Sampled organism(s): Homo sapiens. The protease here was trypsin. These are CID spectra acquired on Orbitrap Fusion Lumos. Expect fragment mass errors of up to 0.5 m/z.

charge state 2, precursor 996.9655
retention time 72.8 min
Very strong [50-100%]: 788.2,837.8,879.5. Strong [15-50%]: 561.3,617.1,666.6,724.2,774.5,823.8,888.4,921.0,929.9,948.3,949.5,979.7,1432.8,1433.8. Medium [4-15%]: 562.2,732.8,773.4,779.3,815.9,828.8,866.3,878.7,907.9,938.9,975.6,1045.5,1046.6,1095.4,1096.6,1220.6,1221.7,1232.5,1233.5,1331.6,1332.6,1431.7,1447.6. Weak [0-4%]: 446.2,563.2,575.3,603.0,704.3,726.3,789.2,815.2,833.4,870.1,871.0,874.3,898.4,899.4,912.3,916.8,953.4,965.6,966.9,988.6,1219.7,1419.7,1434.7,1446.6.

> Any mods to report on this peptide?
Yes. Modification entry: a TMT 6/10/11-plex tag on the N-terminus.

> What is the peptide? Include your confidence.
[TMT6plex]-DTEEEDFHVDQVTTV [0.99]

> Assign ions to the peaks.
ion	m/z
b2	446.2
b3	575.3
b9 2+	666.6
b4	704.3
b10 2+	724.2
y13 2+	774.5
b11 2+	788.2
b5	833.4
b12 2+	837.8
y8	898.4
b6	948.3
b6 iso1	949.5
y9	1045.5
b7	1095.4
b8	1232.5
b9	1331.6
b10	1446.6